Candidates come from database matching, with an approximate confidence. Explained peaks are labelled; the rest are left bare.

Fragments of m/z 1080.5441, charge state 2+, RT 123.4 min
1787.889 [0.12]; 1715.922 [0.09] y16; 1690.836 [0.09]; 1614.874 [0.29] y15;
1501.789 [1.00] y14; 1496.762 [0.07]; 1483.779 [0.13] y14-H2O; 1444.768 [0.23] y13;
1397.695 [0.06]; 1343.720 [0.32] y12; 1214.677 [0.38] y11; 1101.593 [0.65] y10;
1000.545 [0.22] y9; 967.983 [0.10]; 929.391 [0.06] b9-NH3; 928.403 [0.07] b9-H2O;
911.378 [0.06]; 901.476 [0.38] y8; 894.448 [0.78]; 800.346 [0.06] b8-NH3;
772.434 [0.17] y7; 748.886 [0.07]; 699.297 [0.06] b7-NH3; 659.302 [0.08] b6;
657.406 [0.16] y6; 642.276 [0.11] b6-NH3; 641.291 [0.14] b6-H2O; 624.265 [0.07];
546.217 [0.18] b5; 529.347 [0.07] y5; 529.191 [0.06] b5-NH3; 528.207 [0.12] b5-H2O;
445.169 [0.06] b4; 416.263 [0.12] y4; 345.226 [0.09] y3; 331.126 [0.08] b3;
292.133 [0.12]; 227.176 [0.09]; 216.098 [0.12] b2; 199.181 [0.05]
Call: NTDNTLGTEITVEDQLARGL (99%)
Modified residues: none; Formula: C89H150N26O36; Precursor mass error: +1.4 ppm; Intensity explained: 77%; Backbone bonds with an ion: 16 of 19; Order not fixed by the main ion series: N1-T2, R18-L20

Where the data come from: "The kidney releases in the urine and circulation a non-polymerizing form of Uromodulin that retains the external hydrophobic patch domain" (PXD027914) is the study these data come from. The sample was obtained from Homo sapiens. Conditions of this sample: method: Orbitrap Fusion Lumos, chymotrypsin digest, EThcD. Proteins were cut into peptides with chymotrypsin. Precursors were fragmented using HCD.